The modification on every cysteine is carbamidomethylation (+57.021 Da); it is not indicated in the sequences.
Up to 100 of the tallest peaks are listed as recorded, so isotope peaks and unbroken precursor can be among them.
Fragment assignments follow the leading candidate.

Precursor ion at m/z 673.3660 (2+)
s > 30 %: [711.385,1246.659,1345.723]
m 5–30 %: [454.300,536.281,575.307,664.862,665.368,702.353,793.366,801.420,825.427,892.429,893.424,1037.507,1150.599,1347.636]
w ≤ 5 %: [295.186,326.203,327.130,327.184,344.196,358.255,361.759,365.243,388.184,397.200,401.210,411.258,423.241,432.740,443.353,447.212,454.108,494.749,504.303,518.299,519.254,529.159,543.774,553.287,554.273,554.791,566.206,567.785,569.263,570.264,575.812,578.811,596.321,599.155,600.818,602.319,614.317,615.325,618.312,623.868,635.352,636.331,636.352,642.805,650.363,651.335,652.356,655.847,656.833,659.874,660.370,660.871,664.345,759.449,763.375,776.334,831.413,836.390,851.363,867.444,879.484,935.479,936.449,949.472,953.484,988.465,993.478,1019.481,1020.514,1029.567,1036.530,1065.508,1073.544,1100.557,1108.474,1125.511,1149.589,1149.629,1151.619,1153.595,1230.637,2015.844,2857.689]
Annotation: 454.300 -> y(4); 711.385 -> y(6) +PC; 825.427 -> y(7) +N; 953.484 -> y(8) +Q; 1036.530 -> y(9) +T[Dehydrated]; 1149.589 -> y(10) +I; 575.307 -> y(10)²⁺; 1246.659 -> y(11) +P; 635.352 -> b(6); 892.429 -> b(8) +PC; 936.449 -> y(8)-NH3; 1019.481 -> y(9)-NH3; 615.325 -> y(11)-NH3²⁺; 618.312 -> b(6)-NH3; 664.862 -> p-NH3²⁺; 1345.723 -> p; 536.281 -> internal-PIT[Dehydrated]QN; 575.812 -> y(10)²⁺ iso1; 636.352 -> b(6) iso1; 665.368 -> p-NH3²⁺ iso1
Putative IDs:
* VPIT[Dehydrated]QNPCPPLK	probable, 85%
* anything else	unlikely, 15%
Modified residues: dehydration on T4
Chemical formula: C61H100N16O16S
Explained intensity: 61%
Measured neutral mass: 1344.717 Da

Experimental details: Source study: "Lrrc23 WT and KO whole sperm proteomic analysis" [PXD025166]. Material from Mus musculus was analysed. Experimental condition: material: sperm; genotype: Lrrc23 knockout; extract: urea lysate, trypsin digest. Protease: trypsin. The peptides were measured on timsTOF Pro.